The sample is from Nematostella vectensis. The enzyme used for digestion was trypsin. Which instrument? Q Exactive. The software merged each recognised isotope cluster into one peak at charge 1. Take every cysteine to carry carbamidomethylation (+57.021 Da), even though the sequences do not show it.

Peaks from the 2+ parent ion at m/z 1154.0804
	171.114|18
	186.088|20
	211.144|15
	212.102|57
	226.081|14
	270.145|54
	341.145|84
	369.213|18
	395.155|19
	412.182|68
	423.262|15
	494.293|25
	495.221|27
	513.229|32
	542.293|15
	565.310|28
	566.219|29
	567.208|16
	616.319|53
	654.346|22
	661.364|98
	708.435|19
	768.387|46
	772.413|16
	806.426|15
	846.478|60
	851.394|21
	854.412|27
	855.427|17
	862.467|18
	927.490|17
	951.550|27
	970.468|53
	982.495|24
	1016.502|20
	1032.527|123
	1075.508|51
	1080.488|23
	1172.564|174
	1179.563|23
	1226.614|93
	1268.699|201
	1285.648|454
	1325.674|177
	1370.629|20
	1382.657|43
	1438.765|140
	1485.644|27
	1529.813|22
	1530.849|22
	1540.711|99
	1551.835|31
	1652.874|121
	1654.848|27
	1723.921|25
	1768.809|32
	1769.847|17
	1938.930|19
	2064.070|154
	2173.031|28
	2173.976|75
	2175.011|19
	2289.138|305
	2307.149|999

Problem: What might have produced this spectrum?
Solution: {"ENPNEATLLVCDKDTLAYLK": "confident"}

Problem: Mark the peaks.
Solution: 226.08 -> b_2-H2O | 341.15 -> b_3 | 412.18 -> PNEA internal | 423.26 -> y_3 | 494.29 -> y_4 | 513.23 -> PNEAT internal | 566.22 -> b_5-H2O | 567.21 -> b_5-NH3 | 654.35 -> y_11-H2O 2+ | 708.44 -> y_6 | 806.43 -> y_7-NH3 | 851.39 -> b_8-H2O | 862.47 -> y_15 2+ | 951.55 -> y_8 | 982.50 -> b_9 | 1032.53 -> y_18 2+ | 1226.61 -> y_10 | 1325.67 -> y_11 | 1438.77 -> y_12 | 1551.84 -> y_13 | 1652.87 -> y_14 | 1723.92 -> y_15 | 2064.07 -> y_18 | 2307.15 -> parent

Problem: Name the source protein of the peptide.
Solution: PDZ domain-containing protein (NEMVEDRAFT_v1g29735, A7S1S4), residues 65 to 84.

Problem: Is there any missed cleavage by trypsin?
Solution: 1 missed: after K13.

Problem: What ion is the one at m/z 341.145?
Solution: m/z 341.145 is assigned as b_3, that is, the first 3 residues (ENP), charge 1+.

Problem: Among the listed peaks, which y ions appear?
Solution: y3, y4, y6, y8, y10, y11, y12, y13, y14, y15 and y18.